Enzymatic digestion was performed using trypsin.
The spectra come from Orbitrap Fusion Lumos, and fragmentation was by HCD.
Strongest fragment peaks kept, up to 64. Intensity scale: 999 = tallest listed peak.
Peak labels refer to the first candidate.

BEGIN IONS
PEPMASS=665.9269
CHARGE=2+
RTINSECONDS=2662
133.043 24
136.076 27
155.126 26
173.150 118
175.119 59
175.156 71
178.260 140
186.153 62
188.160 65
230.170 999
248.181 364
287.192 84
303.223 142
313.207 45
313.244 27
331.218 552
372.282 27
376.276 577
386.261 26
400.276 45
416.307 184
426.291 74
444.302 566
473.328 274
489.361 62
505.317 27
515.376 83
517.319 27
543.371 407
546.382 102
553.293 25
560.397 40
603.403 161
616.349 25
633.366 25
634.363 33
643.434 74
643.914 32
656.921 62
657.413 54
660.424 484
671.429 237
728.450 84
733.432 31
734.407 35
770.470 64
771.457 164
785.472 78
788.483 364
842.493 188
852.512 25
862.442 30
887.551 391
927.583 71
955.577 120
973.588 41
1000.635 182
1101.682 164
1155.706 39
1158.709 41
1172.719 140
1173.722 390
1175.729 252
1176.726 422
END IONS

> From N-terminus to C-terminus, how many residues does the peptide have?
A total of 9 residues.

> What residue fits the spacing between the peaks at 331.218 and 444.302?
That is a gap of 113.084, so it matches leucine or isoleucine (L/I) (residue mass 113.084).

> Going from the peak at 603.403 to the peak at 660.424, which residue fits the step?
Gap of 57.021 observed, consistent with residue mass 57.021 for glycine (G).

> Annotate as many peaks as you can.
376.276 is y1; 489.361 is y2; 546.382 is y3; 603.403 is y4; 660.424 is y5; 788.483 is y6; 887.551 is y7; 1000.635 is y8; 331.218 is b1; 444.302 is b2; 543.371 is b3; 671.429 is b4; 728.450 is b5; 785.472 is b6; 842.493 is b7; 955.577 is b8; 771.457 is y6-NH3; 426.291 is b2-H2O; 303.223 is a1; 416.307 is a2; 515.376 is a3; 643.434 is a4; 927.583 is a8; 656.921 is p-H2O^2; 657.413 is p-NH3^2; 230.170 is whole tag

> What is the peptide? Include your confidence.
- [TMT6plex]-TIVQGGGIK[TMT6plex] - 99%

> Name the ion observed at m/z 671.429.
m/z 671.429 corresponds to b4, i.e. the first 4 residues (TIVQ), charge 1+.

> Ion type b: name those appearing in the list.
b1, b2, b3, b4, b5, b6, b7 and b8.

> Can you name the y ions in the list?
y1, y2, y3, y4, y5, y6, y7 and y8.

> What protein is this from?
Rap1 GTPase-GDP dissociation stimulator 1 (Rap1gds1, A0A8C2MCG1), residues 486 to 494 (shared; other genes: 1).